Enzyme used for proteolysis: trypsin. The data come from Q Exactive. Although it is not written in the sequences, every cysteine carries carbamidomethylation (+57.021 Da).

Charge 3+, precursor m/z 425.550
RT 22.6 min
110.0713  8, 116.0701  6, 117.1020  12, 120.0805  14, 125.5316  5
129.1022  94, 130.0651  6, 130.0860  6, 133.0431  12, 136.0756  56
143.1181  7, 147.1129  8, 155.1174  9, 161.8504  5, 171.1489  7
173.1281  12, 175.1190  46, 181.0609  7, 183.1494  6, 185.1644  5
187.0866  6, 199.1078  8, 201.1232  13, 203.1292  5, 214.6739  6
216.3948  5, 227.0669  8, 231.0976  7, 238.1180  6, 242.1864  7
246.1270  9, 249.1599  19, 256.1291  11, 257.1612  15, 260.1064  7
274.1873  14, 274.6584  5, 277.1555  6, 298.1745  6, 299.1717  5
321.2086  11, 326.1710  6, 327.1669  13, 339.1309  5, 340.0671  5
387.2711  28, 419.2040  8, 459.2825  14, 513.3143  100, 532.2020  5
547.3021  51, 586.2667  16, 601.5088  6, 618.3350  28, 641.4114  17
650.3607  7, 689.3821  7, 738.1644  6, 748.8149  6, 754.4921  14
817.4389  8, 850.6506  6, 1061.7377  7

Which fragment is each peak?
133.0431 (Imm-C(cam)), 175.1190 (y1), 238.1180 (PTG-H2O internal), 256.1291 (PTG internal), 257.1612 (y2-NH3), 260.1064 (b2), 274.1873 (y2), 327.1669 (PTGA internal), 387.2711 (y3), 547.3021 (y4), 586.2667 (b6), 618.3350 (y5), 689.3821 (y6), 817.4389 (y8)

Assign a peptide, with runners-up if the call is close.
VCPTGAAACLVR (high)

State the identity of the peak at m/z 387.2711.
The ion at m/z 387.2711 is y3, corresponding to the last 3 residues (LVR), charge 1+.